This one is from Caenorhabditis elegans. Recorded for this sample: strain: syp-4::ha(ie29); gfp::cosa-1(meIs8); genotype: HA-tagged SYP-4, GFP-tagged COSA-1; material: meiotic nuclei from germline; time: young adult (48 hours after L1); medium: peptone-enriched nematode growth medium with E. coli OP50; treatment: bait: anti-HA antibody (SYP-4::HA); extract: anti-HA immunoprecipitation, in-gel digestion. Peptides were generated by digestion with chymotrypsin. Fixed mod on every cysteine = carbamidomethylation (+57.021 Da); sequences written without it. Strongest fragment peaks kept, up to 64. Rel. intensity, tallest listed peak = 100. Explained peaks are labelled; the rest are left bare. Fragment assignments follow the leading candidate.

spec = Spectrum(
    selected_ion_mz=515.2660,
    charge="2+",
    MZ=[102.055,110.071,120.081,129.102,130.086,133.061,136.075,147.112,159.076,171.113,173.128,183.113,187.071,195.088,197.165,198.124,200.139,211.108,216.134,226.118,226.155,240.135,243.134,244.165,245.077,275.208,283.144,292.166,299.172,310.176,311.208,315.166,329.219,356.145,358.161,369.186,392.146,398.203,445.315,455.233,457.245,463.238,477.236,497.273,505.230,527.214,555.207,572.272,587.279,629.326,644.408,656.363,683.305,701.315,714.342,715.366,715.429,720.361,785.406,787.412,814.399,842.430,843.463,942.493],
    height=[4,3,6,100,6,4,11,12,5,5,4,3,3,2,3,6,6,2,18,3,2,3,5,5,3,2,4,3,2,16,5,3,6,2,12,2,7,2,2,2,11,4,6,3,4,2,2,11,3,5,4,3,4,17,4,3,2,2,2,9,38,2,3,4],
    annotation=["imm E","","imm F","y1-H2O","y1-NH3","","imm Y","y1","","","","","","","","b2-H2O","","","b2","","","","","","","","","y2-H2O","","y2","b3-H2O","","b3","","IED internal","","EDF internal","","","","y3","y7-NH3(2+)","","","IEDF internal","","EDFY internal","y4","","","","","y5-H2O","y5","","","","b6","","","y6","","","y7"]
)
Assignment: SKIEDFYK
P(correct): 99%
Monoisotopic mass: 1028.5179 Da; Mass error: -0.4 ppm; Cleavages seen: 7 of 7; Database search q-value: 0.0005; Precursor neutral mass: 1028.517 Da